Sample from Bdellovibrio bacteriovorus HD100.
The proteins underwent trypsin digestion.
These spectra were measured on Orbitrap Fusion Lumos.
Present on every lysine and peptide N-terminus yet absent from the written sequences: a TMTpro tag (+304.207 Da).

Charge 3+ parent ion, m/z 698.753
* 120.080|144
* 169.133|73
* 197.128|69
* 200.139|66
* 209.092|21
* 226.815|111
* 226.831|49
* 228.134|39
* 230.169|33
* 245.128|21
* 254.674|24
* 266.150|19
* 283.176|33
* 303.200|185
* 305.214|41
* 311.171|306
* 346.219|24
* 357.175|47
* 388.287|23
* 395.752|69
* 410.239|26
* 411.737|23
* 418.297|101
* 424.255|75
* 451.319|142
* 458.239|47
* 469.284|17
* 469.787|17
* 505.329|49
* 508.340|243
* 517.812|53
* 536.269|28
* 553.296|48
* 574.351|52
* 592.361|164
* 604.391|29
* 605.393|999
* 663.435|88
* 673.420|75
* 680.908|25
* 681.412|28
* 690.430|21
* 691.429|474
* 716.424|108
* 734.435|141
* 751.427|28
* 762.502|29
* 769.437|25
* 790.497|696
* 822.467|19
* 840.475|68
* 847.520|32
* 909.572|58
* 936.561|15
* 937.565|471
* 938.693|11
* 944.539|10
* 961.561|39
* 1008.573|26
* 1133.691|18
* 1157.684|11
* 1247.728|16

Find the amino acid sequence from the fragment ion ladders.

The precursor ion (m/z 698.753, charge 3+) has a neutral mass of 2093.237 Da.

The y series is read from the C-terminus and starts from water plus a proton (19.018):
y1 451.319: +432.301 = K(+304.21)
y2 508.340: +57.021 = G
y3 605.393: +97.053 = P
y4 734.435: +129.042 = E
y5 847.520: +113.085 = L/I
y6 961.561: +114.041 = N
y8 1157.684: +196.123 = possibly P + V (order not shown)
The whole peptide (MH+) lies 936.56 above the last y ion, matching a gap, left open

From a start of one proton (1.007), the b ions read from the N-terminal end:
b1 418.297: +417.290 = L/I with the terminal +304.21
b2 505.329: +87.032 = S
b3 592.361: +87.032 = S
b4 691.429: +99.068 = V
b5 790.497: +99.068 = V
b6 937.565: +147.068 = F
b8 1133.691: +196.126 = possibly P + V (order not shown)
b9 1247.728: +114.037 = N

Result: LSSVVF[196.126]NLEPGK, incomplete where a mass is shown. L stands for leucine or isoleucine, which have the same mass.

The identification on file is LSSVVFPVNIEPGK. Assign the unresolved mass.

196.126: PV, 196.121 by calculation
The peptide's calculated mass is 2093.238 Da.

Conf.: near certain, 99%
Peak labels: imm(F) (120.080); int. PV-CO (169.133); int. PV (197.128); int. NI-CO (200.139); int. NI (228.134); int. FP (245.128); y(2)++ (254.674); y(3)++ (303.200); whole tag (305.214); int. PVN (311.171); int. NIE (357.175); b(1)+ (418.297); int. PVNI (424.255); y(1)+ (451.319); int. FPVN (458.239); b(2)+ (505.329); y(2)+ (508.340); int. PVNIE (553.296); b(3)-H2O+ (574.351); b(3)+ (592.361); y(3)+ (605.393); a(4)+ (663.435); b(4)-H2O+ (673.420); b(4)+ (691.429); y(4)-H2O+ (716.424); y(4)+ (734.435); a(5)+ (762.502); b(5)+ (790.497); y(5)+ (847.520); a(6)+ (909.572); b(6)+ (937.565); y(6)-NH3+ (944.539); y(6)+ (961.561); b(8)+ (1133.691); y(8)+ (1157.684); b(9)+ (1247.728)